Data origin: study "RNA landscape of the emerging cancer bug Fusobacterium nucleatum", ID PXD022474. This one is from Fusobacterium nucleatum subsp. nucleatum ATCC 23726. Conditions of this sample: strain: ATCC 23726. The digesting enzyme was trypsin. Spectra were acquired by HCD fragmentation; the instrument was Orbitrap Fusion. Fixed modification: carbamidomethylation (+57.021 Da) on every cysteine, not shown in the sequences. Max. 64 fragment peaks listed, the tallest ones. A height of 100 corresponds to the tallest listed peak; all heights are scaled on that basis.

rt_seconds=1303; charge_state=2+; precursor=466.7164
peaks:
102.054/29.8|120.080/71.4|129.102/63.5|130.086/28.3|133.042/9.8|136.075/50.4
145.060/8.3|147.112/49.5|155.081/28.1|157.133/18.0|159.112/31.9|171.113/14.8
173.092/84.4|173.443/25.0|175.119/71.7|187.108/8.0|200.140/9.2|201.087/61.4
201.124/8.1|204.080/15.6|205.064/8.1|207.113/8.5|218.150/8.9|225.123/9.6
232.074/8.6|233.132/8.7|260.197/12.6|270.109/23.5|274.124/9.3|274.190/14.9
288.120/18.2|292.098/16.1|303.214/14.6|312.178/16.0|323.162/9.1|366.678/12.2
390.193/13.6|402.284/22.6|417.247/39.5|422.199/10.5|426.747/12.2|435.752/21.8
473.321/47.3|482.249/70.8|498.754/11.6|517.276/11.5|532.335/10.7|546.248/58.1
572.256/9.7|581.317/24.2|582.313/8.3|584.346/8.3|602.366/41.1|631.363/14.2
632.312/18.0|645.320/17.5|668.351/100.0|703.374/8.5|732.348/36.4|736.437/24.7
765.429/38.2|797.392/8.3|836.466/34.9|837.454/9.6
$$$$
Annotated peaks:
| m/z | ion |
|---|---|
| 175.12 | y1 +R |
| 312.18 | y2 +H |
| 546.25 | y4 +SM(+15.99) |
| 645.32 | y5 +V |
| 323.16 | y5++ |
| 732.35 | y6 +S |
| 366.68 | y6++ |
| 201.09 | b2 +AE |
| 288.12 | b3 +S |
| 482.25 | y4-CH4SO |
| 581.32 | y5-CH4SO |
| 668.35 | y6-CH4SO |
| 797.39 | y7-CH4SO |
| 422.20 | y7-H2O++ |
| 270.11 | b3-H2O |
| 173.09 | a2 |
| 102.05 | immonium E |
Top candidate: AESVSM(+15.99)HR
Confidence: secure
Precursor mass error: +0.1 ppm
Intensity explained: 40%
Bonds covered: 5 of 7
Organism: Fusobacterium nucleatum
Peptide ends: one end was not made by the enzyme
Residues the ladder does not order: A1-E2, S5-M6